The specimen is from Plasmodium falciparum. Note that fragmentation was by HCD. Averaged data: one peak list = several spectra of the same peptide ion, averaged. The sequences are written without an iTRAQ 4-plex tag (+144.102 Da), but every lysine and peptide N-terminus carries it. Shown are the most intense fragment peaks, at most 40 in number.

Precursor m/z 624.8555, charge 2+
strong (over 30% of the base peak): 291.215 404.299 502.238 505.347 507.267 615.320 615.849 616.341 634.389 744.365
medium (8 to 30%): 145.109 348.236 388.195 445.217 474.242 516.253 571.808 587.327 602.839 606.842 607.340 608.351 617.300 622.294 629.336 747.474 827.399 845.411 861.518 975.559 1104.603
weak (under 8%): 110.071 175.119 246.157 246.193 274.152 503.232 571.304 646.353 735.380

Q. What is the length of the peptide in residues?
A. Residues: 8.

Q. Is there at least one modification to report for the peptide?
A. None to report.

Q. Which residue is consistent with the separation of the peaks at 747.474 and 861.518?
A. Difference 114.044, in line with asparagine (N) (residue mass 114.043).

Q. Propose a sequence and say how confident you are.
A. ENNLETIK
Conf.: firm, 99%

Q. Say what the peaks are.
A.
ion	m/z
y1	291.215
y2	404.299
y3	505.347
y4	634.389
y5	747.474
y6	861.518
y7	975.559
b1	274.152
b2	388.195
b3	502.238
b4	615.320
b5	744.365
b6	845.411
b6-18	827.399
a1	246.157
a3	474.242
a4	587.327
parent-18^2	615.849
parent-17^2	616.341
cleaved tag	145.109
b3+i	503.232

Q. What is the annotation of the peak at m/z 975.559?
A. m/z 975.559: y7, the last 7 residues (NNLETIK), charge 1+.

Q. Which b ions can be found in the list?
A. b1, b2, b3, b4, b5 and b6.

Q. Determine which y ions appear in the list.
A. y1, y2, y3, y4, y5, y6 and y7.